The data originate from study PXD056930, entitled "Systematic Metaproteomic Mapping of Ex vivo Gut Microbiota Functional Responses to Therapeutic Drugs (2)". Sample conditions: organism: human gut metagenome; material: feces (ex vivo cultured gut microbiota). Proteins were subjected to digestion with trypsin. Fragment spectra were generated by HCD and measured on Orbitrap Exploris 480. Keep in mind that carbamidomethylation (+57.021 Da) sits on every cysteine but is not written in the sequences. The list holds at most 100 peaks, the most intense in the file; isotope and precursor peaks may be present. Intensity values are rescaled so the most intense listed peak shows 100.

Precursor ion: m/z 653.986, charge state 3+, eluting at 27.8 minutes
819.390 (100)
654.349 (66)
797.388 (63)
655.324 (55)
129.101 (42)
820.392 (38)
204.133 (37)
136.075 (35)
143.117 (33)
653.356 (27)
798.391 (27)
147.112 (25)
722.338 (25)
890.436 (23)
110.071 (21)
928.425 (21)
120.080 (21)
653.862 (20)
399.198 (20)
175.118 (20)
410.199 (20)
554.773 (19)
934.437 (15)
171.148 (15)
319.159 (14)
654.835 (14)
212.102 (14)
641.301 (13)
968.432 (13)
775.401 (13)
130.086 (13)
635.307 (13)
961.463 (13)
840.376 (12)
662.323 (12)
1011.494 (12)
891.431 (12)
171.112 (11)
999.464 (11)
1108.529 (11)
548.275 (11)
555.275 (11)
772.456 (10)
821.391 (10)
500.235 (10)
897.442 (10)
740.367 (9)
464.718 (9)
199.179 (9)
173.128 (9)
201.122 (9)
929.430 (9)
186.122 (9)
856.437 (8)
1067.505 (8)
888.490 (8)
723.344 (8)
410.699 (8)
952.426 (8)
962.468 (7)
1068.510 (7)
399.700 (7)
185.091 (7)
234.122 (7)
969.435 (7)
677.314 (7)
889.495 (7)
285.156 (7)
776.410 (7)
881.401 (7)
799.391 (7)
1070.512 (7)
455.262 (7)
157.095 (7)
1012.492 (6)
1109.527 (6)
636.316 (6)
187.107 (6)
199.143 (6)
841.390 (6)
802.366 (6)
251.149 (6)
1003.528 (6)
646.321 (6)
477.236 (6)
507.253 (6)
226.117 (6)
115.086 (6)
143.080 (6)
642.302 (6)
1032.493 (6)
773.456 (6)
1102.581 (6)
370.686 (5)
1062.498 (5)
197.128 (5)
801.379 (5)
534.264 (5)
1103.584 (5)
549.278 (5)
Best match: HLEGGFVGMAAAPSGASTGSR
Conf.: 99%
Mods: none | Calculated mass: 1958.9269 Da | Intensity explained: 39% | Backbone bonds with an ion: 11 of 20 | Neutral mass: 1958.936 Da | Specificity: one end was not made by the enzyme | Order not shown by the fragments: H1-L2, E3-F6, G15-A16, S17-S20
Fragment matches: y1 (175.118), y5 (507.253), y7 (635.307), y8 (722.338), y9 (819.390), y9++ (410.199), y11 (961.463), y12 (1032.493), b2 (251.149), b6 (641.301), b7 (740.367), b7++ (370.686), b8 (797.388), b8++ (399.198), b9 (928.425), b9++ (464.718), b10 (999.464), b10++ (500.235), y9-H2O (801.379), y9-NH3 (802.366), imm. H (110.071), imm. F (120.080), b8++ 13C (399.700), y9++ 13C (410.699), b6 13C (642.302), y8 13C (723.344), b8 13C (798.391), b8 13C2 (799.391), y9 13C (820.392), y9 13C2 (821.391), b9 13C (929.430), y11 13C (962.468)